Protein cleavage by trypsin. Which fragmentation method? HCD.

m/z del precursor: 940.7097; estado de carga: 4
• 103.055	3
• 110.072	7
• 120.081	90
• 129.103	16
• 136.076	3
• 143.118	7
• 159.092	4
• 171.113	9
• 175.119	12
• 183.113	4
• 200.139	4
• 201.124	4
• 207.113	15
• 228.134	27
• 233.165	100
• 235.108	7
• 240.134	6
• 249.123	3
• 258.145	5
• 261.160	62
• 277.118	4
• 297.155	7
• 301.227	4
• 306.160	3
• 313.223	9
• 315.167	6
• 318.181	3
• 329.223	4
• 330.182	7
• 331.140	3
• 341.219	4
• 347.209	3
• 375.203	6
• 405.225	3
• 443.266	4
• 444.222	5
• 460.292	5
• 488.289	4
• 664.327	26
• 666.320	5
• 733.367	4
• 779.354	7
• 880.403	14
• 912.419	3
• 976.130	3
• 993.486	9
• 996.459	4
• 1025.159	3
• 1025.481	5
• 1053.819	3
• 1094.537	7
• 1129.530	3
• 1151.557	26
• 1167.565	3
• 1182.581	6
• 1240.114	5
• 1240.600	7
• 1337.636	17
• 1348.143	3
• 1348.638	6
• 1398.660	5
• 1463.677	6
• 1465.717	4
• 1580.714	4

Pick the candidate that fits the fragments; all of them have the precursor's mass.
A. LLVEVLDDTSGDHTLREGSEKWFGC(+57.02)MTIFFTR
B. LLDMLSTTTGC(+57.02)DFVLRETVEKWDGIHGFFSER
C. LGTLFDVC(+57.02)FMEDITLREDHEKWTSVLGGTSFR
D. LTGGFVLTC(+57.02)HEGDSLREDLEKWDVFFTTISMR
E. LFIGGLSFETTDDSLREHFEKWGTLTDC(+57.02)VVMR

The answer is LFIGGLSFETTDDSLREHFEKWGTLTDC(+57.02)VVMR, option E.

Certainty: near certain, 99%
Annotated peaks: 175.119 = y1, 306.160 = y2, 405.225 = y3, 664.327 = y5, 779.354 = y6, 880.403 = y7, 993.486 = y8, 1094.537 = y9, 1151.557 = y10, 1337.636 = y11, 1465.717 = y12, 733.367 = y12++, 1182.581 = y19++, 1348.143 = y22++, 1398.660 = y23++, 1053.819 = y26+++, 1129.530 = y29+++, 261.160 = b2, 488.289 = b5, 233.165 = a2, 460.292 = a5, 143.118 = int. IG-CO, 171.113 = int. IG, 183.113 = int. LS-H2O, 201.124 = int. LS, 207.113 = int. SF-CO, 228.134 = int. IGG, 235.108 = int. SF, 240.134 = int. EK-H2O, 249.123 = int. FE-CO, 258.145 = int. EK, 277.118 = int. FE, 315.167 = int. GGLS, 318.181 = int. FIG, 330.182 = int. VVM, 341.219 = int. IGGL, 375.203 = int. FIGG, 444.222 = int. EKW, 110.072 = immonium H, 120.081 = immonium F, 159.092 = immonium W, 1348.638 = y22++ M+1